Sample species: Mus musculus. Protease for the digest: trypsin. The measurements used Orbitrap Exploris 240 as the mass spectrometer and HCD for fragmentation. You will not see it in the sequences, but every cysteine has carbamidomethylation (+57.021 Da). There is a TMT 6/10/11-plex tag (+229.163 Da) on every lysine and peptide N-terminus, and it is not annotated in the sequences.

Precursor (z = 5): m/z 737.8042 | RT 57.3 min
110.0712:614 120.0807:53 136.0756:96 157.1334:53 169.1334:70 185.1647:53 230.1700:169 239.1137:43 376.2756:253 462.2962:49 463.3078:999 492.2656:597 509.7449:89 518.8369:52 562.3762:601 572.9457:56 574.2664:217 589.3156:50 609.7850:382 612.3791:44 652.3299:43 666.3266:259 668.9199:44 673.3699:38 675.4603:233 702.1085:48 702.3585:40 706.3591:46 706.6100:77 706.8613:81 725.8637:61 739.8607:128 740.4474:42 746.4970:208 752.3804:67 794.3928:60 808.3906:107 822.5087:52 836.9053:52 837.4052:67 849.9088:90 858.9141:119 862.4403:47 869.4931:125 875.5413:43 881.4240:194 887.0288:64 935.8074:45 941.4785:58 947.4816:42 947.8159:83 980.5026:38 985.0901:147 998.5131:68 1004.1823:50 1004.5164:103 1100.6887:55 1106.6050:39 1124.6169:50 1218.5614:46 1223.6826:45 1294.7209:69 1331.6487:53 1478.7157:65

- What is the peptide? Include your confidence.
  FDPYEHEALFHTPVEGKEPGTVALVSK (confident)

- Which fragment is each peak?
  463.31 y2, 110.07 Imm-H, 562.38 y3, 492.27 b2, 609.79 b8++, 666.33 b9++, 376.28 y1, 675.46 y4, 574.27 b7++, 746.50 y5, 881.42 b5, 230.17 tag ion, 985.09 y15++, 739.86 b10++, 869.49 internal PVEGKE, 858.91 b12++, 808.39 b11++, 1004.52 b23+++ iso1, 136.08 Imm-Y, 849.91 b12-H2O++, 509.74 b6++, 947.82 b21+++ iso1, 752.38 b4, 1478.72 b10, 887.03 y13++, 572.95 b12+++, 1100.69 y9, 1331.65 b9, 120.08 Imm-F, 822.51 y12++, 1004.18 b23+++, 589.32 b3, 862.44 b18+++, 1218.56 b8, 239.11 internal HT, 740.45 internal PVEGK, 947.48 b21+++, 673.37 internal EGKE, 980.50 b22+++

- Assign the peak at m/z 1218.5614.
  At m/z 1218.5614 the ion is b8, which denotes the first 8 residues (FDPYEHEA), charge 1+.

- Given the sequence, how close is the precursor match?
  Computed m/z 737.8034, giving +1.0 ppm error.